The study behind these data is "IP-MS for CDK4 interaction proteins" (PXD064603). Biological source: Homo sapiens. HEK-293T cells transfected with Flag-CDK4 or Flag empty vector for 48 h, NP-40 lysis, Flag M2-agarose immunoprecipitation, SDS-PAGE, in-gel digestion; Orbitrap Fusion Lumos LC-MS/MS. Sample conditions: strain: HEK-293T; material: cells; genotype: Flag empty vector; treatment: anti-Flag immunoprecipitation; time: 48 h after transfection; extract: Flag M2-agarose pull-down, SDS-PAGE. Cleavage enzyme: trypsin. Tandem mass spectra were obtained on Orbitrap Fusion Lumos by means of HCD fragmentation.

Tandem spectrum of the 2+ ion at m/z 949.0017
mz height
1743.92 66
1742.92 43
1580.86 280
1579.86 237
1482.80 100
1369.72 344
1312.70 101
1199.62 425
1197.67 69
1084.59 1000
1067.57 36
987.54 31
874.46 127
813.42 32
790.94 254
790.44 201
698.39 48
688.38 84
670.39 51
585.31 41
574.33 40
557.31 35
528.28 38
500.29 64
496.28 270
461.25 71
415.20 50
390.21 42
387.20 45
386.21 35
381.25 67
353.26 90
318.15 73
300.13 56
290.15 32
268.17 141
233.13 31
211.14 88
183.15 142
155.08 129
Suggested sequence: GPYPLGIDPIWNLATNR, 99%
Theoretical neutral mass: 1895.9894 Da
Precursor error: -0.3 ppm
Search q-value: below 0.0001
Taxon: Homo sapiens
Measured neutral mass: 1895.989 Da
Marked peaks: 155.08 b2, 183.15 internal PL-28, 211.14 internal PL, 268.17 internal PLG, 290.15 a3, 300.13 b3-18, 318.15 b3, 381.25 internal PLGI, 387.20 a4, 390.21 y3, 415.20 b4, 461.25 y4, 496.28 internal PLGID, 500.29 a5, 528.28 b5, 557.31 y5-17, 574.33 y5, 585.31 b6, 670.39 a7, 688.38 y6, 698.39 b7, 790.44 y14^2+, 790.94 y14^2+ M+1, 813.42 b8, 874.46 y7, 987.54 y8, 1067.57 y9-17, 1084.59 y9, 1199.62 y10, 1312.70 y11, 1369.72 y12, 1482.80 y13, 1579.86 y14, 1580.86 y14 M+1, 1742.92 y15, 1743.92 y15 M+1